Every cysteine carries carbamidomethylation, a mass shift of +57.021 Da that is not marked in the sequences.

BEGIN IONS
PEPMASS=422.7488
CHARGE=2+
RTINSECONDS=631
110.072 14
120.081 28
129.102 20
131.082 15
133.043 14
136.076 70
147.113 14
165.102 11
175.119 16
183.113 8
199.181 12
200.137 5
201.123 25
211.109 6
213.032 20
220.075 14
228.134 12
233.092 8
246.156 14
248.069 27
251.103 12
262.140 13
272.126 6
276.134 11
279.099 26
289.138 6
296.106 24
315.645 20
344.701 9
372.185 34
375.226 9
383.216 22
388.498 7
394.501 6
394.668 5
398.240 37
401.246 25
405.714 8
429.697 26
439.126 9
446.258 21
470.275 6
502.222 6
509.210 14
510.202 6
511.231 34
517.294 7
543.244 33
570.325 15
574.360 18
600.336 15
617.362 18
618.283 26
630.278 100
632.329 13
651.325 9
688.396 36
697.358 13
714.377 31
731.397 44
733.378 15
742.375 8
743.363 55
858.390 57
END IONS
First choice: INK[Carbamyl]ALDK
Assignment confidence: probable
Modified residues: carbamylation on K3; Chemical formula: C36H65N11O12; Precursor mass error: +1.9 ppm; Organism: Homo sapiens; Observed mass: 843.483 Da; Order taken from the database: none
Ions assigned:
y1-H2O 129.10
y1 147.11
a2 200.14
b2-NH3 211.11
b2 228.13
y2 262.14
y3 375.23
y4 446.26
b4 470.28
y5-NH3 600.34
y5 617.36
y6-NH3 714.38
y6 731.40

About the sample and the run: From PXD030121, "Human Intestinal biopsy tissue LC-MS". Sample species: Homo sapiens. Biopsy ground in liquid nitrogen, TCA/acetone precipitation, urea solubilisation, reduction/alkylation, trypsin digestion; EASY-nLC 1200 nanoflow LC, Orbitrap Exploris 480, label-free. Cleavage enzyme: trypsin. How were the spectra acquired? On Orbitrap Exploris 480, using HCD.